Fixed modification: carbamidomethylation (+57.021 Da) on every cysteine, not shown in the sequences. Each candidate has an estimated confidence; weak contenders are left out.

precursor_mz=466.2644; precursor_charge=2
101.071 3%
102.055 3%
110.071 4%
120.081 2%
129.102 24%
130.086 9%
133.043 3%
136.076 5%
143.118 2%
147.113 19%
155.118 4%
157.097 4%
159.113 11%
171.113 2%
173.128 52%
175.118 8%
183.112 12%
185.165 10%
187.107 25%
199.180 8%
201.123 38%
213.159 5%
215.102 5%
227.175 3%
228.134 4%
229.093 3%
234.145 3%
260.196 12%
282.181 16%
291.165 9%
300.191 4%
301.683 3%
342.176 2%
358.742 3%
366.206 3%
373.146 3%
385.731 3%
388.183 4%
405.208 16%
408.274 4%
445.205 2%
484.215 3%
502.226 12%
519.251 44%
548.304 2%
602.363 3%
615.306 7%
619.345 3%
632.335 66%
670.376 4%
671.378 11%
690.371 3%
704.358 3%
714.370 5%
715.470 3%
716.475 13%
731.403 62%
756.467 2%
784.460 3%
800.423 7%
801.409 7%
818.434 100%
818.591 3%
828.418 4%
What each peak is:
147.11: y1
234.15: y2
291.17: y3
405.21: y4
519.25: y5
632.34: y6
731.40: y7
366.21: y7(2+)
818.43: y8
201.12: b2
300.19: b3
129.10: y1-18
130.09: y1-17
388.18: y4-17
502.23: y5-17
615.31: y6-17
714.37: y7-17
800.42: y8-18
801.41: y8-17
183.11: b2-18
282.18: b3-18
173.13: a2
159.11: internal SV-28
185.17: internal VI-28
187.11: internal SV
213.16: internal VI
228.13: internal IN
229.09: internal NN
342.18: internal INN
373.15: internal NNGS
Top hit: ISVINNGSK (0.99)
Molecular formula: C39H70N12O14
Error: +0.9 ppm
Intensity explained: 80%
Bonds covered: 8 of 8
Protein's organism: Marchantia polymorpha
Measured neutral mass: 930.514 Da

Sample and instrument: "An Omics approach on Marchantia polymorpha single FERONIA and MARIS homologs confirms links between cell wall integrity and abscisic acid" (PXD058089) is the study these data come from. Sample: Marchantia polymorpha. Experimental condition: run type: fraction series; material: thallus with rhizoids; pooled conditions: Tak-1, Tak-2, Mpfer-1, Mpmri-1; extract: strong cation exchange fractionation; fraction: SCX fraction 6. Protease used: trypsin. Tandem mass spectra were obtained on Q Exactive Plus by means of HCD fragmentation.